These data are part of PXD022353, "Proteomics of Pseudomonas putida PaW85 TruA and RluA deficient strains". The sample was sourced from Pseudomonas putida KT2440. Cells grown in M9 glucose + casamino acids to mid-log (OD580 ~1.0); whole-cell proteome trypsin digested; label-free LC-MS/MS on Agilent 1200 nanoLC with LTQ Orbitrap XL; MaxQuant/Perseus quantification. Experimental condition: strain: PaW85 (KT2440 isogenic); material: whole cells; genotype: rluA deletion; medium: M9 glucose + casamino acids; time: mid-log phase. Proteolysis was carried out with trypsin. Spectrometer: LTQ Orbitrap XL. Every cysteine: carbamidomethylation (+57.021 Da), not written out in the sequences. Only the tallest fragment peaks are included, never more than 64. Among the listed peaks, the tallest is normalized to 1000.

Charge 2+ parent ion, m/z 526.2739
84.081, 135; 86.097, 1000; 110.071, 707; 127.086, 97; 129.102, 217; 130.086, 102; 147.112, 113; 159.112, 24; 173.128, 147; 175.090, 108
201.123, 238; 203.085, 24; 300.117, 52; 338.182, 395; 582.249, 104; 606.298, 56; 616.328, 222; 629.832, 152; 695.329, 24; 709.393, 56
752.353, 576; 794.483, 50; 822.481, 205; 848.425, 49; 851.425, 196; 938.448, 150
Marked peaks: 86.097: immonium L/I, 173.128: a2, 201.123: b2, 338.182: y2, 582.249: y4, 695.329: y5, 752.353: y6, 851.425: y7, 938.448: y8
Proposed sequence: LSVGIEDYR
Probability: 99%
Mods: none | Molecular formula: C46H74N12O16 | Calculated monoisotopic mass: 1050.5346 Da | Precursor error: -1.3 ppm | Share of listed intensity explained: 54% | Backbone bonds with an ion: 6 of 8 | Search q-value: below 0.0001 | Protein match: Cystathionine gamma-synthase (PP_4594, Q88E72) | Taxon: Pseudomonas putida | Observed mass: 1050.533 Da | Order not fixed by the main ion series: E6-D7, Y8-R9